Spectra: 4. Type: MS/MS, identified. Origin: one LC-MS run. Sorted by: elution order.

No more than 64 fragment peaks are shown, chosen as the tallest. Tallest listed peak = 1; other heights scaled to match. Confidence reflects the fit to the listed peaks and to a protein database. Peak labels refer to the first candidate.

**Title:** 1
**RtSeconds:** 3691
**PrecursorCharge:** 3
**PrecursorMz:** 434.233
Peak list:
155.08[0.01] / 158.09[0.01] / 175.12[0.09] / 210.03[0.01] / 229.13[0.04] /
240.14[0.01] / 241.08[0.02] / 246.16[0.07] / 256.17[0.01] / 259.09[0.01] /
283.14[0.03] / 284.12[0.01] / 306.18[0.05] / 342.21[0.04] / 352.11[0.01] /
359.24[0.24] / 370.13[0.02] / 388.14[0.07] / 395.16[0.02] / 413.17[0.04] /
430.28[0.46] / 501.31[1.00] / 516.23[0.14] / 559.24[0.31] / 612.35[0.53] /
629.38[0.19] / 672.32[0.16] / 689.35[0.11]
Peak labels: 158.09 = y1-NH3, 175.12 = y1, 229.13 = y2-NH3, 241.08 = EE-H2O internal, 246.16 = y2, 256.17 = AAL internal, 259.09 = EE internal, 283.14 = b2-H2O, 284.12 = b2-NH3, 342.21 = y3-NH3, 359.24 = y3, 370.13 = EEE-H2O internal, 388.14 = EEE internal, 413.17 = b3-NH3, 430.28 = y4, 501.31 = y5, 559.24 = b4, 612.35 = y6-NH3, 672.32 = b5
ID: (carb)-KEEELQAALAR - fairly high, 90%
Modifications: carbamylation on the N-terminus | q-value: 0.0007

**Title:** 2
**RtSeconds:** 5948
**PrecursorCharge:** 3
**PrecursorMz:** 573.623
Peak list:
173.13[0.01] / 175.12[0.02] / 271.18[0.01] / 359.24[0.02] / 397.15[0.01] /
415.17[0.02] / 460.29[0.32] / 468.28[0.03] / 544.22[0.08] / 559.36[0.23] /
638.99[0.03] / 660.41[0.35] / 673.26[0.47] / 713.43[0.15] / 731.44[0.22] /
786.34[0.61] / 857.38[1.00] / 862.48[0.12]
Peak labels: 175.12 = y1, 271.18 = y2-NH3, 359.24 = y3, 415.17 = b3, 460.29 = y4, 544.22 = b4, 559.36 = y5, 660.41 = y6, 673.26 = b5, 713.43 = y7-H2O, 731.44 = y7, 786.34 = b6, 857.38 = b7, 862.48 = y8
ID: (carb)-FSHEEIAMATVTALR - fairly high, 85%; another sequence or form - very low, 15%
Modifications: carbamylation on the N-terminus | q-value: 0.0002

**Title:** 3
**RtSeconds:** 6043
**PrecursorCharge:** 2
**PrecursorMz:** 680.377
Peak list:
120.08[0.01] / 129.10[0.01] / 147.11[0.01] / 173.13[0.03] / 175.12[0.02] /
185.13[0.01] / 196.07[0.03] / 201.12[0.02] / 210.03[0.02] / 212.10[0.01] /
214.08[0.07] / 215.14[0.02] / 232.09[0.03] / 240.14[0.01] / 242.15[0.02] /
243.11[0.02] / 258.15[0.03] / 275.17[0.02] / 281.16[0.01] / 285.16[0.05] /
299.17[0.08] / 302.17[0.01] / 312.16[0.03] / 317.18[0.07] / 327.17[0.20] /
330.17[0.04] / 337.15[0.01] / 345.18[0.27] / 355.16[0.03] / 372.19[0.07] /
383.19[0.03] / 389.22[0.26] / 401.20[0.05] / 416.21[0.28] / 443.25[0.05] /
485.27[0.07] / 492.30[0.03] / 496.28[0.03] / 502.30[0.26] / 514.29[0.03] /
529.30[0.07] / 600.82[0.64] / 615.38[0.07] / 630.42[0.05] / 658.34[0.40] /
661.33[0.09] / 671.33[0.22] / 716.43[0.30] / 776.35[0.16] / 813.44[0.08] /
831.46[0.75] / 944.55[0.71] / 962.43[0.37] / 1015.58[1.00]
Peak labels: 129.10 = y1-H2O, 147.11 = y1, 173.13 = SI-CO internal, 185.13 = IA internal, 201.12 = SI internal, 214.08 = b2-H2O, 215.14 = TI internal, 232.09 = b2, 243.11 = NQ internal, 258.15 = y2-NH3, 275.17 = y2, 312.16 = IDT-H2O internal, 317.18 = a3, 327.17 = b3-H2O, 330.17 = IDT internal, 345.18 = b3, 372.19 = y3-NH3, 389.22 = y3, 401.20 = AIDT internal, 416.21 = b4, 443.25 = IDTI internal, 485.27 = y4-NH3, 502.30 = y4, 529.30 = b5, 615.38 = y5, 716.43 = y6, 813.44 = y7-H2O, 831.46 = y7, 944.55 = y8, 1015.58 = y9
ID: (carb)-TSIAIDTIINQK - fairly high, 90%
Modifications: carbamylation on the N-terminus | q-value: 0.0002

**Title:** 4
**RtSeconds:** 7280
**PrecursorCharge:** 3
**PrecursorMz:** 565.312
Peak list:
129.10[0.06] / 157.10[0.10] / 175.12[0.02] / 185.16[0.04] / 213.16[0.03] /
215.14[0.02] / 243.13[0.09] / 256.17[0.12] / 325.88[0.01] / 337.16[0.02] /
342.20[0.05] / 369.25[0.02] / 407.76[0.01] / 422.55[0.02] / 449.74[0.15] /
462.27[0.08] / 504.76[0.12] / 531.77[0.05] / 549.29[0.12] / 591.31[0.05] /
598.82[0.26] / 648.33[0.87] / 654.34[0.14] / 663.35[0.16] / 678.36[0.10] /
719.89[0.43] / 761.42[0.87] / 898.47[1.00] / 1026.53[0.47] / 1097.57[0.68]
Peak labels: 129.10 = a1, 157.10 = b1, 175.12 = y1, 185.16 = VL-CO internal, 213.16 = VL internal, 215.14 = LE-CO internal, 243.13 = LE internal, 256.17 = b2, 337.16 = AQH internal, 342.20 = VLE internal, 369.25 = b3, 449.74 = y8++, 462.27 = y4, 504.76 = y9-H2O++, 549.29 = y10++, 591.31 = y5, 598.82 = y11++, 648.33 = y6, 654.34 = y12-H2O++, 663.35 = y12++, 719.89 = y13++, 761.42 = y7, 898.47 = y8, 1026.53 = y9, 1097.57 = y10
ID: (carb)-LVLEVAQHLGESTVR - fairly high, 85%; another sequence or form - very low, 15%
Modifications: carbamylation on the N-terminus | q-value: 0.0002

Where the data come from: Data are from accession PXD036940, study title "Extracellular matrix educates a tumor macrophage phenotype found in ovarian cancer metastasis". The sample under study is from Homo sapiens. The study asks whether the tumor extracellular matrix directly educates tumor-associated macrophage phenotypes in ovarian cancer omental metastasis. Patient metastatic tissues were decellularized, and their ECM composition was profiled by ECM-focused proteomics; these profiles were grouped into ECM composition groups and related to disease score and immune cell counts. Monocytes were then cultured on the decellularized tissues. The sample: clinical group: ovarian cancer metastasis; extract: ECM enrichment, urea solubilization, trypsin digest. Cleavage enzyme: trypsin. Spectrometer: Q Exactive.